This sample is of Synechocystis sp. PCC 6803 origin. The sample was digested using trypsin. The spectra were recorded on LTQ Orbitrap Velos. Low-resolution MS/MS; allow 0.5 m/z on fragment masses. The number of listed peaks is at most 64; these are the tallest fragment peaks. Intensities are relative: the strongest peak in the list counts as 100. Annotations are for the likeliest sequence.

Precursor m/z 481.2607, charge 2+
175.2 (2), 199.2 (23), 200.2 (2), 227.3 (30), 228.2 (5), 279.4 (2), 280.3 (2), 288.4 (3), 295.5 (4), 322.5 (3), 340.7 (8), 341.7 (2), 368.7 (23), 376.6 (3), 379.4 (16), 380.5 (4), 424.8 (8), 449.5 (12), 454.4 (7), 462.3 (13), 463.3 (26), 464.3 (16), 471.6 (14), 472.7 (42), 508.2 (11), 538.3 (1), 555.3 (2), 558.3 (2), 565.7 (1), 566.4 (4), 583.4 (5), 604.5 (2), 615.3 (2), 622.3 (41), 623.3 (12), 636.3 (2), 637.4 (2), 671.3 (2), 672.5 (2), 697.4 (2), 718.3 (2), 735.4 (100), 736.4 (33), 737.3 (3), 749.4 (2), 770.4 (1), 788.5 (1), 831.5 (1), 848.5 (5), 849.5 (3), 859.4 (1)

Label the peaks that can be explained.
y1 at 175.2; a2 at 199.2; b2 at 227.3; y6^2+ at 368.7; y3 at 379.4; y3 isotope at 380.5; y7^2+ at 424.8; b4 at 454.4; p-H2O^2+ at 472.7; y4 at 508.2; b5-NH3 at 566.4; b5 at 583.4; y5 at 622.3; y5 isotope at 623.3; y6 at 735.4; y6 isotope at 736.4; y7 at 848.5

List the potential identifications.
  ILLNEGM[Oxidation]R | confident, 99%

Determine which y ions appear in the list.
y1, y3, y4, y5, y6 and y7.

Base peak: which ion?
The ion observed at m/z 735.4 is y6. It represents the last 6 residues (LNEGMR), charge 1+.